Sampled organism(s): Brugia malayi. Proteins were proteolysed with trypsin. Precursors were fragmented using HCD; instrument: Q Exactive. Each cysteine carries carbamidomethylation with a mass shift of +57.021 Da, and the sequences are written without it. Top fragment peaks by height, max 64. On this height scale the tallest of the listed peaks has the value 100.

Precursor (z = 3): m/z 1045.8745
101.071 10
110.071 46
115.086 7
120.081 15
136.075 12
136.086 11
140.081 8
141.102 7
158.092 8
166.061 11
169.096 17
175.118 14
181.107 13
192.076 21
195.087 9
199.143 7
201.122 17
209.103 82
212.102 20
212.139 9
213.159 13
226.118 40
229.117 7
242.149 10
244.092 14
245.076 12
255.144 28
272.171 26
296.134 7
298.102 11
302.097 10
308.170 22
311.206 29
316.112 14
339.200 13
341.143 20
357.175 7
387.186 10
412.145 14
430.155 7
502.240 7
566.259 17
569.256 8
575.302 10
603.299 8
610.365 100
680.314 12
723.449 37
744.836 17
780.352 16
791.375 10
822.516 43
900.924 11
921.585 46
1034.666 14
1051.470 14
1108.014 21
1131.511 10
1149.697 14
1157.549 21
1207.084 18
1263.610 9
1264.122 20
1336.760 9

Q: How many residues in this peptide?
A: 30 residues in total.

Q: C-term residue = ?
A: Arginine [R].

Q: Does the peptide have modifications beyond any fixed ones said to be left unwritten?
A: No, nothing to report.

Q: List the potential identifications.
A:
  AHVTGHTSPNELDEALQDADIVVIPAGLPR 0.99

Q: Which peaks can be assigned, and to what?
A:
y6	610.365
b2	209.103
immonium H	110.071
y9	921.585
y8	822.516
int PAG	226.118
y7	723.449
y2-17	255.144
y2	272.171
b3	308.170
b22^2	1157.549
b21^2	1108.014
b24^2 isotope	1264.122
int PN	212.102
int PNE	341.143
b23^2	1207.084
b11^2	566.259
int VT	201.122
b14^2	744.836
int PA	169.096
b15^2	780.352
y1	175.118
int NE	244.092
b20^2	1051.470
y10	1034.666
int DEA	316.112
y11	1149.697
a2	181.107
int IPAG	339.200
int IV	213.159
int DE	245.076
b13^2	680.314
b17^2	900.924
int DEA-18	298.102
a6	575.302
immonium Q	101.071
int DAD	302.097
int LQ	242.149
b8-18^2	387.186
b11	1131.511
b8	791.375
b24^2	1263.610
int GH	195.087
b6	603.299
y1-17	158.092
int PNELD	569.256
int TGH	296.134
int NEL	357.175
int VV	199.143
int LD	229.117
int QDAD	430.155
int PA-28	141.102

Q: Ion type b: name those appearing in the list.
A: b2, b3, b6, b8, b11, b13, b14, b15, b17, b20, b21, b22, b23 and b24.

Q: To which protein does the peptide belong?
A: Malate dehydrogenase (bma-mdh-2, A0A0H5SP26), residues 117 to 146.

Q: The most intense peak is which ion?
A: Ion y6 is the peak at m/z 610.365: the last 6 residues (PAGLPR), charge 1+.